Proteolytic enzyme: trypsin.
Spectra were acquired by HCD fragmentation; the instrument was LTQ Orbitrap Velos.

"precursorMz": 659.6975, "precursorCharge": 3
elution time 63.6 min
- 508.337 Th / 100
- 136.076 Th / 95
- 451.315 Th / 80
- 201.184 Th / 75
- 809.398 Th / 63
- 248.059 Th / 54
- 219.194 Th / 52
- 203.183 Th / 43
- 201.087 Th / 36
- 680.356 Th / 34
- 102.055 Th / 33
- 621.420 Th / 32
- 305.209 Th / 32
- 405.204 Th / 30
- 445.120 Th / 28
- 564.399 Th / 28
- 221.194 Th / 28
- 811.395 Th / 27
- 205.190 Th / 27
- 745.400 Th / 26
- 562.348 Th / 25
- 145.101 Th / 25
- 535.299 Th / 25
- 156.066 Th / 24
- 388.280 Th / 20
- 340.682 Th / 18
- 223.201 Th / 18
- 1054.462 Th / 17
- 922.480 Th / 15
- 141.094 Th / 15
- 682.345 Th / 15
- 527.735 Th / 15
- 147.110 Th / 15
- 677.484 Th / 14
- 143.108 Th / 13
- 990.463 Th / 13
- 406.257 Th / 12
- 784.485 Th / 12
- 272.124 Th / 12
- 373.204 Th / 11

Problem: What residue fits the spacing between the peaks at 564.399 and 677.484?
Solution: That is a gap of 113.085, so it matches leucine or isoleucine (L/I) (residue mass 113.084).

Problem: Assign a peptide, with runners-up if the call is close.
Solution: (itraq8)-TEM(ox)ENEFVLIK(itraq8) 99%

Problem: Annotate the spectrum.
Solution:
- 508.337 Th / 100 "?"
- 136.076 Th / 95 "?"
- 451.315 Th / 80 "y1"
- 201.184 Th / 75 "?"
- 809.398 Th / 63 "?"
- 248.059 Th / 54 "?"
- 219.194 Th / 52 "?"
- 203.183 Th / 43 "?"
- 201.087 Th / 36 "?"
- 680.356 Th / 34 "?"
- 102.055 Th / 33 "imm E"
- 621.420 Th / 32 "?"
- 305.209 Th / 32 "whole tag"
- 405.204 Th / 30 "?"
- 445.120 Th / 28 "?"
- 564.399 Th / 28 "y2"
- 221.194 Th / 28 "?"
- 811.395 Th / 27 "?"
- 205.190 Th / 27 "?"
- 745.400 Th / 26 "?"
- 562.348 Th / 25 "?"
- 145.101 Th / 25 "?"
- 535.299 Th / 25 "b2"
- 156.066 Th / 24 "?"
- 388.280 Th / 20 "?"
- 340.682 Th / 18 "?"
- 223.201 Th / 18 "?"
- 1054.462 Th / 17 "b6"
- 922.480 Th / 15 "?"
- 141.094 Th / 15 "?"
- 682.345 Th / 15 "b3"
- 527.735 Th / 15 "?"
- 147.110 Th / 15 "?"
- 677.484 Th / 14 "y3"
- 143.108 Th / 13 "?"
- 990.463 Th / 13 "b6-CH4SO"
- 406.257 Th / 12 "b1"
- 784.485 Th / 12 "?"
- 272.124 Th / 12 "?"
- 373.204 Th / 11 "?"

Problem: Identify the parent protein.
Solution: Keratin, type II cytoskeletal 8 (Krt8, Q10758, Rattus norvegicus), residues 187 to 197.

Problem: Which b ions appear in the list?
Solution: b1, b2, b3 and b6.